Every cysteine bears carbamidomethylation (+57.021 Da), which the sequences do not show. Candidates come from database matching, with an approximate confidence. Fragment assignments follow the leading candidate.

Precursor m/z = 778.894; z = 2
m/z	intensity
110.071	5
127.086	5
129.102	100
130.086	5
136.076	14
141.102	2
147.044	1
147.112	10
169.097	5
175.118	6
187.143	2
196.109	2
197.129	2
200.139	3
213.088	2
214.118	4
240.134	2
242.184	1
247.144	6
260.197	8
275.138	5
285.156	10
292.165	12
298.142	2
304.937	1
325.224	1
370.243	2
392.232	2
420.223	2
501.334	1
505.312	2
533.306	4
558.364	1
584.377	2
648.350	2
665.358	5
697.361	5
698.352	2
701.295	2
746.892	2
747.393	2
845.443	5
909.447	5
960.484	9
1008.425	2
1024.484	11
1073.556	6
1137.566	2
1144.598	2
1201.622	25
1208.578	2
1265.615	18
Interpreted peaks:
y1-H2O	129.102
y11-CH4SO	1201.622
y11	1265.615
Imm-Y	136.076
b2	292.165
y8	1024.484
y1	147.112
y8-CH4SO	960.484
y2	260.197
y9-CH4SO	1073.556
y1-NH3	130.086
y7	909.447
y12^2	697.361
y12-CH4SO^2	665.358
b2-NH3	275.138
b5	533.306
y9	1137.566
y10-CH4SO	1144.598
b4	420.223
internal KGAI	370.243
a5	505.312
y10	1208.578
p-CH4SO^2 M+1	747.393
p-CH4SO^2	746.892
y5-CH4SO	584.377
y2-H2O	242.184
y4	501.334
Call: YKGAIDCTM[Oxidation]QILK, probability 0.99
Mods: oxidation on M9
Molecular formula: C67H113N17O21S2
Intensity explained: 78%
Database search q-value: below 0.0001
Protein's organism: Dreissena polymorpha
Precursor neutral mass: 1555.773 Da
Order taken from the database: C7-M9, Q10-I11

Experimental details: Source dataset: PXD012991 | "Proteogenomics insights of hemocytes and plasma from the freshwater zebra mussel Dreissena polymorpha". Taxon: Dreissena polymorpha. Proteolytic enzyme: trypsin. The spectra were recorded on Q Exactive.